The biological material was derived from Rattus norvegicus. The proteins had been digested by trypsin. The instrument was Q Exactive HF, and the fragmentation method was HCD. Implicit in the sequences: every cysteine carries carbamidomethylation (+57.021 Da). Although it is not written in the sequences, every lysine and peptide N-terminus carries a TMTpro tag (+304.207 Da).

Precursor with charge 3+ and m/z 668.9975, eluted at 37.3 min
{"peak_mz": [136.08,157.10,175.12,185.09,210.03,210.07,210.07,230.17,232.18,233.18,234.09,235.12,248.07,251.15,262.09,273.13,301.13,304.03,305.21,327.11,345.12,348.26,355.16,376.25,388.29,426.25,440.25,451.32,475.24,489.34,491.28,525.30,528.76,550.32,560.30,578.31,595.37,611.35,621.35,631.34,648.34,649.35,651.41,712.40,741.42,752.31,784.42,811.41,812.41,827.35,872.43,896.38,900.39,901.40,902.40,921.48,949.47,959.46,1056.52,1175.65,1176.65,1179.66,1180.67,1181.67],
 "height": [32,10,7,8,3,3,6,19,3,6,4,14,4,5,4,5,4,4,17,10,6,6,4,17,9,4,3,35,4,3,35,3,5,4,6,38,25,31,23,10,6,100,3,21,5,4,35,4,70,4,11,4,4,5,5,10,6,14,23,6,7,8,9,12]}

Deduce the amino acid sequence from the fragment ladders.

The precursor at m/z 668.9975 with charge 3+ has a neutral mass of 2003.971 Da.

y series, C-terminal residue first, counted from water plus a proton (19.018):
y1 451.32: +432.30 = K(+304.21)
y2 611.35: +160.03 = C(+57.02)
y3 712.40: +101.05 = T
y4 872.43: +160.03 = C(+57.02)
y5 959.46: +87.03 = S
y6 1056.52: +97.06 = P
Spacing between the final y ion and MH+: 948.46 = a stretch of undetermined residues

b ladder, read from the N-terminal end, beginning with a proton (1.007):
b1 376.25: +375.24 = A with the terminal +304.21
b2 491.28: +115.03 = D
b3 578.31: +87.03 = S
b4 649.35: +71.04 = A
b5 812.41: +163.06 = Y
b6 949.47: +137.06 = H

matched_peptide = ADSAYHPSCTCK; calculated_mass = 2003.969 Da.

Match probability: 0.99
Interpreted peaks: b4 at 649.35, b5 at 812.41, b3 at 578.31, y1 at 451.32, b2 at 491.28, a5 at 784.42, imm Y at 136.08, y2 at 611.35, a4 at 621.35, y6 at 1056.52, y3 at 712.40, b1 at 376.25, tag ion at 305.21, internal HP at 235.12, y5 at 959.46, y4 at 872.43, b4-18 at 631.34, a6 at 921.48, internal PSC-18 at 327.11, internal PS-28 at 157.10, internal PS at 185.09, b3-18 at 560.30, b6 at 949.47, internal PSC at 345.12, a1 at 348.26, internal YH-28 at 273.13, y6^2 at 528.76, b6^2 at 475.24, a3 at 550.32, internal SC at 248.07, internal CT-28 at 234.09, internal CT at 262.09, internal YH at 301.13